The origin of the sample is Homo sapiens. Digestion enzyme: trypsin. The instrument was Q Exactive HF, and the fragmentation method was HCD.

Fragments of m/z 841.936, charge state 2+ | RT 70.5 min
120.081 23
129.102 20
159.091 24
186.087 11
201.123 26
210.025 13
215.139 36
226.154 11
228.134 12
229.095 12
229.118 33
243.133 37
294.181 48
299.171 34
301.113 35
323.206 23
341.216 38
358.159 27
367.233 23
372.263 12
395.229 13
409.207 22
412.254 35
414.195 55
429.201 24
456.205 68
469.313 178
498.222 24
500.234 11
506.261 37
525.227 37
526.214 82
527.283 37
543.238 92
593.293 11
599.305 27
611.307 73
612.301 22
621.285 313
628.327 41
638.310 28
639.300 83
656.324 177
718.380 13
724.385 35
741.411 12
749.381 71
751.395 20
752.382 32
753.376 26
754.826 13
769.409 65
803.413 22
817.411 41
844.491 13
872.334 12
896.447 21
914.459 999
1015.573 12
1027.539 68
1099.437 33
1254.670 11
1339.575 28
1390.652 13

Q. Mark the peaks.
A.
* 294.181 = y2
* 409.207 = y3
* 621.285 = y5
* 817.411 = y7
* 914.459 = y8
* 1027.539 = y9
* 1254.670 = y11
* 243.133 = b2
* 358.159 = b3
* 429.201 = b4
* 543.238 = b5
* 656.324 = b6
* 769.409 = b7
* 896.447 = y8-H2O
* 525.227 = b5-H2O
* 526.214 = b5-NH3
* 638.310 = b6-H2O
* 639.300 = b6-NH3
* 751.395 = b7-H2O
* 752.382 = b7-NH3
* 215.139 = a2
* 628.327 = a6
* 741.411 = a7
* 186.087 = int(AN)
* 228.134 = int(NL)
* 299.171 = int(ANL)
* 301.113 = int(DAN)
* 341.216 = int(NLI)
* 412.254 = int(ANLI)
* 414.195 = int(DANL)
* 456.205 = int(PDDK)
* 506.261 = int(PPVPD)
* 120.081 = immonium F

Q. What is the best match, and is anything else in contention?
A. IEDANLIPPVPDDKF [99%]

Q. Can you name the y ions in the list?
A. y2, y3, y5, y7, y8, y9 and y11.

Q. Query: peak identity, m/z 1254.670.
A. Peak m/z 1254.670 -> y11: the last 11 residues (NLIPPVPDDKF), charge 1+.

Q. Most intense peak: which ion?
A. The ion observed at m/z 914.459 is y8. It represents the last 8 residues (PPVPDDKF), charge 1+.